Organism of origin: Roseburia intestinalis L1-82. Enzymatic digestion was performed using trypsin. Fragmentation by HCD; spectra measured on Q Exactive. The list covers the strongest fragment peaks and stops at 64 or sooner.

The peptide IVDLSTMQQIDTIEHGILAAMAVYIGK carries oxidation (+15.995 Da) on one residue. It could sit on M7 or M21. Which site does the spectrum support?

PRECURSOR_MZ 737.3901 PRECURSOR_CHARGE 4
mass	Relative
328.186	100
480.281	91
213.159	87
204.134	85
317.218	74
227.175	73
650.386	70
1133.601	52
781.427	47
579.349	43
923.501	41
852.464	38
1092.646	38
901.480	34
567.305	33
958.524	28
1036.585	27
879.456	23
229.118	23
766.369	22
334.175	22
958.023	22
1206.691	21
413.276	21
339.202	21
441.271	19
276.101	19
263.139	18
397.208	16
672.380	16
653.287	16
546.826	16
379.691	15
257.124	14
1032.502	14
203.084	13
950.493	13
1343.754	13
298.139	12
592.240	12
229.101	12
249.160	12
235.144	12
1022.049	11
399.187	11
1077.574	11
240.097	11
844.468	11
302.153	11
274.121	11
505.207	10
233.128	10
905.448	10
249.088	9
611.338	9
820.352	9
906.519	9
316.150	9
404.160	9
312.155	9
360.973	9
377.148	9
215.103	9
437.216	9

site: M7 | peptide: IVDLSTM(+15.99)QQIDTIEHGILAAMAVYIGK. There is a fit between y7 at 781.427, y8 at 852.464 and y9 at 923.501 and M7, and none between y7 at 781.427, y8 at 852.464 and y9 at 923.501 and M21.

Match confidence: very high, 99%
Labelled peaks: int AM at 203.084, y2 at 204.134, b2 at 213.159, int VD at 215.103, int IL at 227.175, int DL at 229.118, int VY-28 at 235.144, int TM(+15.99) at 249.088, int QQ at 257.124, int VY at 263.139, int AAM at 274.121, int M(+15.99)Q at 276.101, int DLS-18 at 298.139, int MAV at 302.153, int DLS at 316.150, y3 at 317.218, b3 at 328.186, int AVY at 334.175, int TM(+15.99)Q at 377.148, int M(+15.99)QQ at 404.160, a4 at 413.276, int IEHG at 437.216, b4 at 441.271, y4 at 480.281, int TM(+15.99)QQ at 505.207, y5 at 579.349, b6-18 at 611.338, y6 at 650.386, y13^2 at 672.380, y7 at 781.427, y8 at 852.464, y17^2 at 901.480, y9 at 923.501, y18^2 at 958.023, y18^2 13C at 958.524, y19^2 at 1022.049, b9 at 1032.502, y10 at 1036.585, y20-17^2 at 1077.574, y12 at 1206.691, y13 at 1343.754